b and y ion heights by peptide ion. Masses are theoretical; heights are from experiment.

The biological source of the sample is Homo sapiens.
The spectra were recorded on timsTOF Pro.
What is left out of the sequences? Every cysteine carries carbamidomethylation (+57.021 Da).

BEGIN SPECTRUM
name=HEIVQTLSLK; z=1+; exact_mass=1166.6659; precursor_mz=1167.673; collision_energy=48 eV
561.36 (I=44) <y5>
689.42 (I=100) <y6>
708.37 (I=88) <b6>
788.49 (I=84) <y7>
821.45 (I=71) <b7>
901.57 (I=86) <y8>
908.48 (I=23) <b8>
END SPECTRUM

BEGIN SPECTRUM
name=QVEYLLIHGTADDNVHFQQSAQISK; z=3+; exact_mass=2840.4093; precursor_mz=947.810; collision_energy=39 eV
527.29 (I=100) <b9++>
587.30 (I=48) <y10++>
633.32 (I=99) <b5>
746.41 (I=61) <b6>
923.44 (I=51) <y17++>
1036.54 (I=62) <y9>
1048.51 (I=65) <y19++>
1053.57 (I=98) <b9>
1243.13 (I=89) <y22++>
END SPECTRUM

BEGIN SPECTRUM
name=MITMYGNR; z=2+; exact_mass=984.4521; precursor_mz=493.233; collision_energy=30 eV
245.13 (I=66) <b2>
346.18 (I=41) <b3>
509.25 (I=100) <y4>
640.28 (I=56) <b5>
640.29 (I=24) <y5>
697.30 (I=33) <b6>
741.33 (I=79) <y6>
END SPECTRUM

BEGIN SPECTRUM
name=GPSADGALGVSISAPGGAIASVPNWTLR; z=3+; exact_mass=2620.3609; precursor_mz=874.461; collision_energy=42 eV
726.34 (I=50) <b9>
786.43 (I=80) <y6>
825.41 (I=100) <b10>
972.53 (I=65) <y8>
1025.53 (I=53) <b12>
1043.56 (I=84) <y9>
1156.65 (I=25) <y10>
1183.60 (I=52) <b14>
END SPECTRUM

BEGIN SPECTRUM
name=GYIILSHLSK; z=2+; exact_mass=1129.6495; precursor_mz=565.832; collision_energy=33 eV
447.26 (I=51) <b4>
484.29 (I=100) <y4>
571.32 (I=45) <y5>
684.40 (I=69) <y6>
797.49 (I=56) <y7>
910.57 (I=43) <y8>
END SPECTRUM

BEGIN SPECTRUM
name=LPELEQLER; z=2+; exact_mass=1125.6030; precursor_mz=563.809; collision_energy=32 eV
340.19 (I=54) <b3>
417.25 (I=48) <y3>
545.30 (I=70) <y4>
674.35 (I=92) <y5>
787.43 (I=75) <y6>
916.47 (I=100) <y7>
1013.53 (I=40) <y8>
END SPECTRUM

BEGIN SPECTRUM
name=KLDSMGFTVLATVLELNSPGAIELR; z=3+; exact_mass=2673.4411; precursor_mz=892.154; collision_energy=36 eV
288.20 (I=15) <y2>
357.21 (I=13) <b3>
378.22 (I=17) <y7++>
417.25 (I=24) <y3>
421.74 (I=12) <y8++>
444.25 (I=7) <b4>
490.25 (I=20) <b9++>
530.33 (I=11) <y4>
535.30 (I=15) <y10++>
546.79 (I=40) <b10++>
575.29 (I=10) <b5>
582.31 (I=19) <b11++>
599.82 (I=15) <y11++>
601.37 (I=14) <y5>
632.31 (I=23) <b6>
632.83 (I=47) <b12++>
656.37 (I=21) <y12++>
658.39 (I=38) <y6>
682.37 (I=41) <b13++>
705.90 (I=18) <y13++>
738.91 (I=69) <b14++>
755.44 (I=100) <y7>
756.43 (I=8) <y14++>
779.38 (I=19) <b7>
791.94 (I=15) <y15++>
803.43 (I=30) <b15++>
842.47 (I=60) <y8>
848.49 (I=9) <y16++>
859.97 (I=18) <b16++>
880.42 (I=16) <b8>
916.99 (I=14) <b17++>
956.52 (I=73) <y9>
960.51 (I=21) <b18++>
979.49 (I=35) <b9>
1069.60 (I=35) <y10>
1073.07 (I=3) <b21++>
1092.58 (I=10) <b10>
1129.61 (I=11) <b22++>
1163.61 (I=15) <b11>
1194.13 (I=11) <b23++>
1198.64 (I=26) <y11>
1250.67 (I=6) <b24++>
1264.66 (I=8) <b12>
1311.73 (I=16) <y12>
1363.73 (I=11) <b13>
1410.80 (I=8) <y13>
1476.81 (I=10) <b14>
1511.84 (I=13) <y14>
1582.88 (I=6) <y15>
1605.86 (I=8) <b15>
END SPECTRUM